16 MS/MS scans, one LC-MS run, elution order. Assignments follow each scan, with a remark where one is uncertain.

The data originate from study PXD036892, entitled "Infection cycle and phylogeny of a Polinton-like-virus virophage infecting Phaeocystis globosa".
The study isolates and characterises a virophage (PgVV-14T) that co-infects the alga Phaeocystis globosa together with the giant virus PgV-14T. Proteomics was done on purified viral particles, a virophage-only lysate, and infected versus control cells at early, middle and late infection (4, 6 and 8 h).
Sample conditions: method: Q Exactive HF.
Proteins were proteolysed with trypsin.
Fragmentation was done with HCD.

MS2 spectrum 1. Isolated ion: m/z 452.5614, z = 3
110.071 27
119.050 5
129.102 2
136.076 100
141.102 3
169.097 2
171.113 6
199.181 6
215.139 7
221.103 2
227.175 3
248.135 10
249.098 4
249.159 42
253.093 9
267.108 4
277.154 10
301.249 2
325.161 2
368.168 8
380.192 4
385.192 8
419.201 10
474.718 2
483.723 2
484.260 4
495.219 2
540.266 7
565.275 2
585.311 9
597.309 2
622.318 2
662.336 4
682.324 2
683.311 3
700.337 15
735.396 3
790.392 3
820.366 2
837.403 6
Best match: YLLEHDTVH(ox)GR
Estimated confidence: 0.35
Peak annotations: immonium Y 136.076, a2 249.159, immonium H 110.071, y6 700.337, y7²⁺ 419.201, b2 277.154, y5 585.311, int. HD 253.093, y3 385.192, y3-NH3 368.168, y9²⁺ 540.266, int. LL-CO 199.181, y7 837.403, int. EH 267.108, int. EH-H2O 249.098, int. LEH 380.192, y4 484.260, y6-NH3 683.311, int. LL 227.175, y8²⁺ 483.723, int. LEHD 495.219, y8-H2O²⁺ 474.718, y6-H2O 682.324, y7-NH3 820.366

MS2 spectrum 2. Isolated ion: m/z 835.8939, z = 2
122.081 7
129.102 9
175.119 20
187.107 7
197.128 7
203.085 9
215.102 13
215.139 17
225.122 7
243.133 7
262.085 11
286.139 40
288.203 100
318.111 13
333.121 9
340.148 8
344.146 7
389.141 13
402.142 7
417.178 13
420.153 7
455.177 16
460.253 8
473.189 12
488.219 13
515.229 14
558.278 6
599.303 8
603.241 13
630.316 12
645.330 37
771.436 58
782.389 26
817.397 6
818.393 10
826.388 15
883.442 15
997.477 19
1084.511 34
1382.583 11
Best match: ELDDLSNTHGQGDLR selected as M+1
Estimated confidence: 0.99
Intensity explained: 62%
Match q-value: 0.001
Residues whose order the peaks leave open: E1-L2, G10-Q11, G12-D13
Peak annotations: y2 288.203, int. GDL 286.139, y6 645.330, y10 1084.511, y7 782.389, y1 175.119, y9 997.477, a2 215.139, b4-H2O 455.177, parent-H2O²⁺ 826.388, y8 883.442, b4 473.189, b13 1382.583, b3-H2O 340.148, y4 460.253, y11²⁺ 599.303, b2-H2O 225.122, b2 243.133, int. LDD 344.146

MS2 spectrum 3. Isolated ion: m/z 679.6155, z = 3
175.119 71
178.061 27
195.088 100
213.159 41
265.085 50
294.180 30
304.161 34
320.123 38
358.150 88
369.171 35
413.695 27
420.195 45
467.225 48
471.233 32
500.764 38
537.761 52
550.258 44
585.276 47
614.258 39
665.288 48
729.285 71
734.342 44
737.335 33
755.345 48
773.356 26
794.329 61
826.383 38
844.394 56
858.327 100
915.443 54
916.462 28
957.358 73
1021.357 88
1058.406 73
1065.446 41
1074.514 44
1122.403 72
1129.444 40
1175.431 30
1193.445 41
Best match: GHYLNSTAATM(diox)EDM(ox)YER
Estimated confidence: 0.90
Intensity explained: 72%
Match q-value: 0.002
Residues whose order the peaks leave open: G1-H2, S6-T7
Peak annotations: b2 195.088, y6 858.327, y7 1021.357, b3 358.150, y7-CH4SO 957.358, y8-CH4SO 1058.406, y8 1122.403, y1 175.119, y5 729.285, y6-CH4SO 794.329, b8 844.394, int. TM(diox) 265.085, y5-CH4SO 665.288, y3 467.225, b7-H2O 755.345, b5 585.276, y4-CH4SO 550.258, y9 1193.445, y9-CH4SO 1129.444, y4 614.258, b8-H2O 826.383, y2 304.161, b4 471.233, y9-H2O 1175.431, b8-H2O²⁺ 413.695, b7 773.356

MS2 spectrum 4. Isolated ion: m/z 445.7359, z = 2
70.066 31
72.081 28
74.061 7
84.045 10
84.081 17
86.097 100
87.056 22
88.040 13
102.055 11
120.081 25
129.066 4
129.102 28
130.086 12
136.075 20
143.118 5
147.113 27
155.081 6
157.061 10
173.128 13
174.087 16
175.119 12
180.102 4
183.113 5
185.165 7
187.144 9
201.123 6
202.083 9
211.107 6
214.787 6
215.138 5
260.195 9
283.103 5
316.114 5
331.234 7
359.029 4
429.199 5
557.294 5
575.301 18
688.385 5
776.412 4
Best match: NSIEDALK selected as M+1
Estimated confidence: 0.99
Intensity explained: 63%
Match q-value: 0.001
Residues whose order the peaks leave open: N1-S2, E4-D5
Peak annotations: immonium L/I 86.097, y1-H2O 129.102, y1 147.113, a1 87.056, y5 575.301, immonium K-NH3 84.081, a2 174.087, immonium D 88.040, int. SI-CO 173.128, y1-NH3 130.086, immonium E 102.055, immonium E-H2O 84.045, b2 202.083, y2 260.195, y3 331.234, int. SI 201.123, int. SI-H2O 183.113, y6 688.385, int. EDA 316.114, y5-H2O 557.294, int. IEDA 429.199

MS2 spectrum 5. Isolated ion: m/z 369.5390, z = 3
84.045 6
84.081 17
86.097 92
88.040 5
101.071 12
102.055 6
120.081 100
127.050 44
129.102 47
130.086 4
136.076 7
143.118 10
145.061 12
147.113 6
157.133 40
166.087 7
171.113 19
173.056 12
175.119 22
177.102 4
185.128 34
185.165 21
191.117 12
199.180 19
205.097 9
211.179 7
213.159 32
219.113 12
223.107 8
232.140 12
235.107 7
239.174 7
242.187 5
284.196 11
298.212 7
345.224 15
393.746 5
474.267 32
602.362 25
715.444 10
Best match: GDFALKELGR selected as M+1
Estimated confidence: 0.99
Intensity explained: 66%
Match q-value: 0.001
Residues whose order the peaks leave open: G1-D2
Peak annotations: immonium F 120.081, immonium L/I 86.097, int. AL-CO 157.133, int. AL 185.128, y4 474.267, y5 602.362, y1 175.119, int. LG 171.113, immonium K-NH3 84.081, y3 345.224, b2 173.056, y2 232.140, int. FA-CO 191.117, int. FA 219.113, a2 145.061, int. LG-CO 143.118, y6 715.444, immonium E-H2O 84.045, immonium E 102.055, y7²⁺ 393.746, int. LK 242.187, immonium D 88.040

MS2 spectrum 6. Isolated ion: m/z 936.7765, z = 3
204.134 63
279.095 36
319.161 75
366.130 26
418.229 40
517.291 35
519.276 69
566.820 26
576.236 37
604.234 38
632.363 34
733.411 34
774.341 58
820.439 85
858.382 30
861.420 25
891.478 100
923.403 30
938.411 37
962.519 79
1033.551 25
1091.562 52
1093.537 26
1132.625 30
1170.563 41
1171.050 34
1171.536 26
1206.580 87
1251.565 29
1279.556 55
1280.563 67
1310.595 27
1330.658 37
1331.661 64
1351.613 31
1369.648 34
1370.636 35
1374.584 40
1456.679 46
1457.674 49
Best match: YDSTHGLYKGDVTFDEASSTLTVDGK selected as M+2
Estimated confidence: 0.98
Intensity explained: 37%
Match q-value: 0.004
Residues whose order the peaks leave open: Y1-D2, G6-L7, Y8-T13, F14-S18, G25-K26
Peak annotations: y8 820.439, y3 319.161, y5 519.276, y2 204.134, b7 774.341, y22²⁺ 1170.563, y4 418.229, b5 604.234, b2 279.095, y13 1369.648, y7 733.411, y6 632.363, b3 366.130, y21-NH3²⁺ 1093.537

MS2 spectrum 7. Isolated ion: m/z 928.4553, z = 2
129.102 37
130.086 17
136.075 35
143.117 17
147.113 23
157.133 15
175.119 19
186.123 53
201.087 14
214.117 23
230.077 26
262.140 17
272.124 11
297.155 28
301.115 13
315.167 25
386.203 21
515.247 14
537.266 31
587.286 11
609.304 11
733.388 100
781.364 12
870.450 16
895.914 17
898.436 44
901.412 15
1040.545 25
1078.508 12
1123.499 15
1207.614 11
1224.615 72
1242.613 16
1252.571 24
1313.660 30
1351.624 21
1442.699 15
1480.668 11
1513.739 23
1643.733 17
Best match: GDGIAEAW(ox)LGHPVFQDK
Estimated confidence: 0.90
Intensity explained: 51%
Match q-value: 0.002
Residues whose order the peaks leave open: G1-G3, L9-G10, P12-V13, F14-Q15
Peak annotations: y6 733.388, y10-H2O 1224.615, y1-H2O 129.102, y4 537.266, y11 1313.660, b3 230.077, y9 1040.545, y13 1513.739, y1 147.113, y1-NH3 130.086, y2 262.140, y7 870.450, y10 1242.613, b11 1123.499, y12 1442.699, int. AE 201.087, int. AEA 272.124

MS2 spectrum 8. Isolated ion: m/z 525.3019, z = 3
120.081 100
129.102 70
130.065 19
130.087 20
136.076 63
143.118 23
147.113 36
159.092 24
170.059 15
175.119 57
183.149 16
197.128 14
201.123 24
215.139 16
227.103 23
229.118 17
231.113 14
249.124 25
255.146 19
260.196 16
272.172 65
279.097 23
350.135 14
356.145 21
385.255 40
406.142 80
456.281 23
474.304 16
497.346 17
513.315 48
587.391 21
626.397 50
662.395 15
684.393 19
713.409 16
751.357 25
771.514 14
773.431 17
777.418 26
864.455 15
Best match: K(me)VDVVELDGM(ox)VVLK
Estimated confidence: 0.20
Runners-up: KVD(me)VVELDGM(ox)VVLK (0.20)
Peak annotations, taking the likeliest candidate: y1-H2O 129.102, y1 147.113, y7 777.418, b4 456.281, y1-NH3 130.087, b6 684.393, y2 260.196, y6 662.395

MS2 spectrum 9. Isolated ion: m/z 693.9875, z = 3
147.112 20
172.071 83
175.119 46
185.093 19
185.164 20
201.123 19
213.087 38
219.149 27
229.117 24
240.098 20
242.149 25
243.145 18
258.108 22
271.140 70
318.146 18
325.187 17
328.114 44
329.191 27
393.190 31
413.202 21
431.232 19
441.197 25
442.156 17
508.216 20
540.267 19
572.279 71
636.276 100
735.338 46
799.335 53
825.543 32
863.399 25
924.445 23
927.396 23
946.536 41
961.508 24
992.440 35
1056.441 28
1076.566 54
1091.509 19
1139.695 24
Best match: GNVVNPDDIVEQYGADAM(ox)R selected as M+1
Estimated confidence: 0.99
Intensity explained: 65%
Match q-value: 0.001
Residues whose order the peaks leave open: G1-N2, V4-I9, G14-A15, A17-M18
Peak annotations: y6 636.276, b2 172.071, y6-CH4SO 572.279, b3 271.140, y7 799.335, y1 175.119, y7-CH4SO 735.338, int. PDD 328.114, y9-CH4SO 992.440, y3 393.190, y9 1056.441, y3-CH4SO 329.191, y8-CH4SO 863.399, int. PDDI 441.197, y8 927.396, b9 924.445, int. ADA 258.108, y4 508.216, y10-CH4SO 1091.509, int. PDDIV 540.267, a3 243.145, int. NPDD 442.156

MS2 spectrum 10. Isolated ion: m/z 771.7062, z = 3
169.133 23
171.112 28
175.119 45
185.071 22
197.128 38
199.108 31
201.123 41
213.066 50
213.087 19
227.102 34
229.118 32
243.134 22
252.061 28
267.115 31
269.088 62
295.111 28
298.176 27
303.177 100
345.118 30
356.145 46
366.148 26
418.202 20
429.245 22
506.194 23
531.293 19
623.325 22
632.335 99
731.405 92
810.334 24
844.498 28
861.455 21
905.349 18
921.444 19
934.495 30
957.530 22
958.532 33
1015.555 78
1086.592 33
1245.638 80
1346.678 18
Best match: M(ox)FADSIEATGSTAGNLVTLDNR(me)
Estimated confidence: 0.45
Runners-up: M(ox)FADSIEATGSTAGNLVTLD(me)NR (0.35)
Peak annotations, taking the likeliest candidate: y2 303.177, y5 632.335, y6 731.405, y9 1015.555, int. SI 201.123, y10 1086.592, y8 958.532, int. LD 229.118, a2 267.115, b2 295.111, b3 366.148, b7 810.334, int. IE 243.134, y3 418.202, y4 531.293

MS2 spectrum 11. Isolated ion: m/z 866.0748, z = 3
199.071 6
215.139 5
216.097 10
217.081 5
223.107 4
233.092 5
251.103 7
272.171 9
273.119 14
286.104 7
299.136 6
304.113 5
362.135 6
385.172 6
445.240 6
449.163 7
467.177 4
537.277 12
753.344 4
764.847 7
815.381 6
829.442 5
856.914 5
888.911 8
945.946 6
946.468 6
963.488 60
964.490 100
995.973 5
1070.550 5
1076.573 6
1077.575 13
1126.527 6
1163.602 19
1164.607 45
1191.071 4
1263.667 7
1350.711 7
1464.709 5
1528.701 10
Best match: TNGAGGFTLFTPSEERLESGM(ox)YSK selected as M+1
Estimated confidence: 0.85
Intensity explained: 19%
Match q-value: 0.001
Residues whose order the peaks leave open: T1-N2, G5-F7, T8-L9, P12-K24
Peak annotations: b3 273.119, b2 216.097, y13 1528.701, y15²⁺ 888.911, y13²⁺ 764.847, y14²⁺ 815.381, b2-NH3 199.071, y20²⁺ 1126.527, b18-NH3²⁺ 945.946, y17²⁺ 995.973, y15-CH4SO²⁺ 856.914, y7-CH4SO 753.344

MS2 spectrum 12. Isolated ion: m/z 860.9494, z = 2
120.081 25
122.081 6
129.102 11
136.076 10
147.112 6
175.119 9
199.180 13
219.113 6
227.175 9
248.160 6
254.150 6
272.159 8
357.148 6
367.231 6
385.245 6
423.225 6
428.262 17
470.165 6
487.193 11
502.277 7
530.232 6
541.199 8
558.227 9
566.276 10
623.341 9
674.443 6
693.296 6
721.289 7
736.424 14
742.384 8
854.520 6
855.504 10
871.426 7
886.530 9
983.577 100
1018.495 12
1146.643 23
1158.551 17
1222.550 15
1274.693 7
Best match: ILSALGM(ox)FEENAPVGR selected as M+1
Estimated confidence: 0.90
Intensity explained: 34%
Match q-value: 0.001
Residues whose order the peaks leave open: S3-A4, G6-M7, E10-A12, P13-G15
Peak annotations: immonium F 120.081, y4 428.262, y11-CH4SO 1158.551, y11 1222.550, a2 199.180, y9 1018.495, b2 227.175, y1 175.119, int. LSA 272.159, y7 742.384, y8 871.426, b4-H2O 367.231, int. PVG 254.150, b4 385.245

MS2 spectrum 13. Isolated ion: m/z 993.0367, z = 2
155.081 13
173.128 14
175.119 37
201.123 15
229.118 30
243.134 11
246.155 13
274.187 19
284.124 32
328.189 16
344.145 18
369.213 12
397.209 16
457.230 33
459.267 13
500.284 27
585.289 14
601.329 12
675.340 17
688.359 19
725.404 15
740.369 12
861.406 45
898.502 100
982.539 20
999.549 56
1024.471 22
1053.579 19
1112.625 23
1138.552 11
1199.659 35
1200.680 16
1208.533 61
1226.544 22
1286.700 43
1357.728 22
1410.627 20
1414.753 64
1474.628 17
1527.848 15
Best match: IDVELGASSLTPISTPEVR selected as M+1
Estimated confidence: 0.99
Intensity explained: 58%
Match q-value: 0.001
Residues whose order the peaks leave open: I1-D2, P12-I13, P16-E17
Peak annotations: y8 898.502, y14 1414.753, y9 999.549, y12 1286.700, y1 175.119, y11 1199.659, b4 457.230, b2 229.118, y4 500.284, y10 1112.625, y13 1357.728, y2 274.187, y6 688.359, int. DVE 344.145, b3 328.189, a2 201.123, y15 1527.848, y5 601.329, int. EL 243.134

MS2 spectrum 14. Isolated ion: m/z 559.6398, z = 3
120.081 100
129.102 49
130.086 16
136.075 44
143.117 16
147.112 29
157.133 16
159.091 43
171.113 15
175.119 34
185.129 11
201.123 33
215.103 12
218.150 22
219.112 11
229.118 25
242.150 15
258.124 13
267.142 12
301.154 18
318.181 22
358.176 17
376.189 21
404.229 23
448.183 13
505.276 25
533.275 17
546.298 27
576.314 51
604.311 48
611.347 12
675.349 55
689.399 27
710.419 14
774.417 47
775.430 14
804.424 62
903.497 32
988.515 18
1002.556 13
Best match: KVAAM(diox)AAVVDLATWAK
Estimated confidence: 0.80
Peak annotations: y7 804.424, b7 675.349, y5 576.314, y1-H2O 129.102, b6 604.311, b8 774.417, immonium W 159.091, y2-NH3 201.123, y8 903.497, y1 147.112, y6 689.399, y4 505.276, int. DL 229.118, y3 404.229, y2 218.150, b10 988.515, b5 533.275, int. LA-CO 157.133, int. VA-CO 143.117, y1-NH3 130.086, int. VAA 242.150, int. VA 171.113, int. WA 258.124, y9 1002.556, b5²⁺ 267.142, int. VD 215.103, int. LA 185.129

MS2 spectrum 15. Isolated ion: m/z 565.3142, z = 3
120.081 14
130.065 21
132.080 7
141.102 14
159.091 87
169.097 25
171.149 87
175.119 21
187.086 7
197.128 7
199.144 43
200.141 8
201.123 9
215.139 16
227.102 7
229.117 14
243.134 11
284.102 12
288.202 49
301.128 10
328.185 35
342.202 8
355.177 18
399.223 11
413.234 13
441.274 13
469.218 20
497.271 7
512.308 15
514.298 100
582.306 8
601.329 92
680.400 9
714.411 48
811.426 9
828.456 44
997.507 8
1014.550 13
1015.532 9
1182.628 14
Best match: no peptide assigned

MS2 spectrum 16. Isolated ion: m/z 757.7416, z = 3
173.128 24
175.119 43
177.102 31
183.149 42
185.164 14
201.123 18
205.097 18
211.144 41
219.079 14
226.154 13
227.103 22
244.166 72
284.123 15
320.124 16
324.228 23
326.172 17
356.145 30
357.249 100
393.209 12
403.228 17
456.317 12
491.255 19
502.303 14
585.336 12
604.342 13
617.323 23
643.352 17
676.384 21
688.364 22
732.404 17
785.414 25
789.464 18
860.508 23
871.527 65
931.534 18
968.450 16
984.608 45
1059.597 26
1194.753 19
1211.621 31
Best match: KFPFGVLAAQPEEVGEDLVPK selected as M+1
Estimated confidence: 0.90
Intensity explained: 28%
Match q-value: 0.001
Residues whose order the peaks leave open: K1-V6, P11-E12, E13-D17, L18-V19, P20-K21
Peak annotations: y2 244.166, y11 1211.621, int. PEE 356.145, b10 1059.597, b8 860.508, b6 676.384, b9 931.534, b7 789.464, b12²⁺ 643.352, y2-H2O 226.154, y4 456.317, int. PFGVLA 585.336